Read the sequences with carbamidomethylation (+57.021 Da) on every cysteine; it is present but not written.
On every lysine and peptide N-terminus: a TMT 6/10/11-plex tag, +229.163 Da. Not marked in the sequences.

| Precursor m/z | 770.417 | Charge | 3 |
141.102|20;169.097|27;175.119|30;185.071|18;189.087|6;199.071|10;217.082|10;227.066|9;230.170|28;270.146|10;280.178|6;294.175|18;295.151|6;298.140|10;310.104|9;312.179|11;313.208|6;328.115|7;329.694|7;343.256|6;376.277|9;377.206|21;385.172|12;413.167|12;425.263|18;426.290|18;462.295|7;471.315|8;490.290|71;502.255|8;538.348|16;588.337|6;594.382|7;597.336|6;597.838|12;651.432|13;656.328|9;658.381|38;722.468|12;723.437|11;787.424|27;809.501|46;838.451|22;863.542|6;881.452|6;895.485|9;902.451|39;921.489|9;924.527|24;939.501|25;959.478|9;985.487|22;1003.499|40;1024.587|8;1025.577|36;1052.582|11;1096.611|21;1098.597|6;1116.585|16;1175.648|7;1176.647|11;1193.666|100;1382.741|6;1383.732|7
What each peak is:
m/z 175.119: y1 +R
m/z 312.179: y2 +H
m/z 425.263: y3 +L
m/z 538.348: y4 +I
m/z 651.432: y5 +L
m/z 722.468: y6 +A
m/z 809.501: y7 +S
m/z 924.527: y8 +D
m/z 1025.577: y9 +T
m/z 1096.611: y10 +A
m/z 1193.666: y11 +P
m/z 597.336: y11++
m/z 377.206: b1 +M(+15.99)
m/z 490.290: b2 +L
m/z 658.381: b4 +PA
m/z 787.424: b5 +E
m/z 902.451: b6 +D
m/z 1003.499: b7 +T
m/z 1116.585: b8 +L
m/z 295.151: y2-NH3
m/z 1175.648: y11-H2O
m/z 1176.647: y11-NH3
m/z 588.337: y11-H2O++
m/z 426.290: b2-CH4SO
m/z 594.382: b4-CH4SO
m/z 838.451: b6-CH4SO
m/z 939.501: b7-CH4SO
m/z 985.487: b7-H2O
m/z 1052.582: b8-CH4SO
m/z 462.295: a2
m/z 141.102: int. PA-CO
m/z 169.097: int. PA
m/z 189.087: int. DT-CO
m/z 199.071: int. DT-H2O
m/z 217.082: int. DT
m/z 270.146: int. PAT
m/z 298.140: int. PAE
m/z 385.172: int. PATD
m/z 413.167: int. PAED
m/z 230.170: whole tag
Assignment: M(+15.99)LPAEDTLPATDSALILHR, 0.99
Modifications: oxidation on M1
Chemical formula: C98[13C]4H170N25[15N]O32S
Intensity explained: 81%
Cleavages seen: 17 of 18

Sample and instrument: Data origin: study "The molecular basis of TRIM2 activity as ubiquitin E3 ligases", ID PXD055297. The study covers Homo sapiens and Mus musculus. Conditions of this sample: method: TMT isobaric labelling, high pH reversed-phase fractionation, nanoLC-MS/MS DDA; fraction: fraction 11. Cleavage enzyme: trypsin. Which fragmentation method? HCD.